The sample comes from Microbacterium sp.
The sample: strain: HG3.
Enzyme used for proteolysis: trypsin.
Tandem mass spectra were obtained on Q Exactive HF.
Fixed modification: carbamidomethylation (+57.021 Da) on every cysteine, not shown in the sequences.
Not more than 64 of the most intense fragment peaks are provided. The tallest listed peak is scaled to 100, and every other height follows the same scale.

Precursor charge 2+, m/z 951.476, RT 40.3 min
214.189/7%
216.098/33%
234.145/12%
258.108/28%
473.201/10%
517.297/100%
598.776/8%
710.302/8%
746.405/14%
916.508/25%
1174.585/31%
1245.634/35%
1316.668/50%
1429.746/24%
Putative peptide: SQQELAAEEGITQPSVSK
Match confidence: near certain, 99%
Formula: C79H132N22O32
Monoisotopic mass: 1900.9378 Da
Intensity explained: 94%
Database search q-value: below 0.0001
Peak assignments: 234.145 y(2) +SK, 517.297 y(5) +PSV, 746.405 y(7) +TQ, 916.508 y(9) +GI, 1174.585 y(11) +EE, 1245.634 y(12) +A, 1316.668 y(13) +A, 1429.746 y(14) +L, 216.098 b(2) +SQ, 473.201 b(4) +QE, 258.108 internal-QE